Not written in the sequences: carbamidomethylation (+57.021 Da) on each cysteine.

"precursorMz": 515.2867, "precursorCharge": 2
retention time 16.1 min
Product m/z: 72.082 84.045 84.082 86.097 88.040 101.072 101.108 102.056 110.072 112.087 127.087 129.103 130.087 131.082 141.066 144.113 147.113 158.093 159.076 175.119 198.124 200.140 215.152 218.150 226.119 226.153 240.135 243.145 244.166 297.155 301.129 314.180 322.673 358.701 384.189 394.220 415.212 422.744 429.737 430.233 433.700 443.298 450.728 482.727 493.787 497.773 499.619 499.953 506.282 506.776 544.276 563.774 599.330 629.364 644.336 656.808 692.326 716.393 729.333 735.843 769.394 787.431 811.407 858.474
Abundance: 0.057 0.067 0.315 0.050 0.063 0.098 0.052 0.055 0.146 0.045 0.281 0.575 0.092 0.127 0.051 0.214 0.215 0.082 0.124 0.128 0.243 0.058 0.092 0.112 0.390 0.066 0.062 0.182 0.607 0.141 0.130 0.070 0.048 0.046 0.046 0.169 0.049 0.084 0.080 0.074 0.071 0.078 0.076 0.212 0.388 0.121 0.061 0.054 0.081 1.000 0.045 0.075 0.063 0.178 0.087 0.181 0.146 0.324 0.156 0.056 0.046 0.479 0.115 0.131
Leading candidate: [Carbamyl]-KAASGEAKPK (confidence 0.99)
PTMs: carbamylation on the N-terminus
Chemical formula: C43H76N14O15
Intensity explained: 62%
Identified fragments: y1 at 147.11, y2 at 244.17, y4 at 443.30, y6 at 629.36, y7 at 716.39, y7++ at 358.70, y8 at 787.43, y8++ at 394.22, y9 at 858.47, y9++ at 429.74, b2 at 243.15, b3 at 314.18, y1-H2O at 129.10, y1-NH3 at 130.09, b2-NH3 at 226.12, b3-NH3 at 297.16, b4-NH3 at 384.19, b8-NH3 at 769.39, a1 at 144.11, a2 at 215.15, precursor-H2O++ at 506.28, precursor-NH3++ at 506.78, int. AS-CO at 131.08, int. AS-H2O at 141.07, int. AS at 159.08, int. AK at 200.14, imm E-H2O at 84.05, imm K-NH3 at 84.08, imm K at 101.11, imm E at 102.06

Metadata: The sample is from Homo sapiens. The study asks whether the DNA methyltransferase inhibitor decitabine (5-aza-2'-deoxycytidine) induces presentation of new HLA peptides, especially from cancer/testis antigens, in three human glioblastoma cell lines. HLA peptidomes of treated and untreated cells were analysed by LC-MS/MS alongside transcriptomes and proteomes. Experimental condition: material: glioblastoma cell line cells. Fragmentation = HCD.